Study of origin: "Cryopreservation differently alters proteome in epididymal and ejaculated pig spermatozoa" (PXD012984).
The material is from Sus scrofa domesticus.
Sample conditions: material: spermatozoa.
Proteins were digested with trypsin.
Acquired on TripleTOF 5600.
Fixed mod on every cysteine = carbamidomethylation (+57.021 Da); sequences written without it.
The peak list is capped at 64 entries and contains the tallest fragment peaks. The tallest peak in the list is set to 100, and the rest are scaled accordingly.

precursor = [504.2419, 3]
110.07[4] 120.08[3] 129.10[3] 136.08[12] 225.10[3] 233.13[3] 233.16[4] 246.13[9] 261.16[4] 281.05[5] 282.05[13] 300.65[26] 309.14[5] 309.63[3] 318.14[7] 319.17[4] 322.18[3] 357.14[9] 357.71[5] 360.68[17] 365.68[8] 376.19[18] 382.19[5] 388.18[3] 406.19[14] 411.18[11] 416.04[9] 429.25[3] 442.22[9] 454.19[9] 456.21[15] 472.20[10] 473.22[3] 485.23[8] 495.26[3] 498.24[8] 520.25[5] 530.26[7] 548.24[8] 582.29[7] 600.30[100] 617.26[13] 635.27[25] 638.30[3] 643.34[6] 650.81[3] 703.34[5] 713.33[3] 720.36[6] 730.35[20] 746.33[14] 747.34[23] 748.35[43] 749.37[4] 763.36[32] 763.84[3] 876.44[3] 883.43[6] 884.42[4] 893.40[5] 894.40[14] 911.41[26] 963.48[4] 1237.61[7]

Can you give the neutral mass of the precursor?
Taking the proton mass 1.00728 off the m/z and then multiplying by 3 gives 1509.704 Da.

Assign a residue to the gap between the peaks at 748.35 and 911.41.
Taking the difference yields 163.06, in agreement with tyrosine (Y), residue mass 163.06.

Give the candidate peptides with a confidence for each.
CLHHSIYPPSGDK
Confidence: 99%

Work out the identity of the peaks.
319.17 [y3], 406.19 [y4], 600.30 [y6], 300.65 [y6 2+], 763.36 [y7], 876.44 [y8], 963.48 [y9], 1237.61 [y11], 411.18 [b3], 548.24 [b4], 635.27 [b5], 318.14 [b5 2+], 748.35 [b6], 911.41 [b7], 456.21 [b7 2+], 388.18 [y4-H2O], 485.23 [y5-H2O], 582.29 [y6-H2O], 746.33 [y7-NH3], 617.26 [b5-H2O], 309.14 [b5-H2O 2+], 730.35 [b6-H2O], 365.68 [b6-H2O 2+], 893.40 [b7-H2O], 246.13 [a2], 520.25 [a4], 720.36 [a6], 883.43 [a7], 498.24 [precursor-H2O 3+], 357.14 [int. PSGD], 454.19 [int. PPSGD], 110.07 [imm. H], 136.08 [imm. Y]

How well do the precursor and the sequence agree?
Taking 504.2418 as the calculated m/z, the error equals +0.3 ppm.

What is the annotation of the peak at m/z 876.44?
m/z 876.44, ion y8, the last 8 residues (IYPPSGDK), charge 1+.

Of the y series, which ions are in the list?
y3, y4, y6, y7, y8, y9 and y11.

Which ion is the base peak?
m/z 600.30 is due to y6, that is, the last 6 residues (PPSGDK), charge 1+.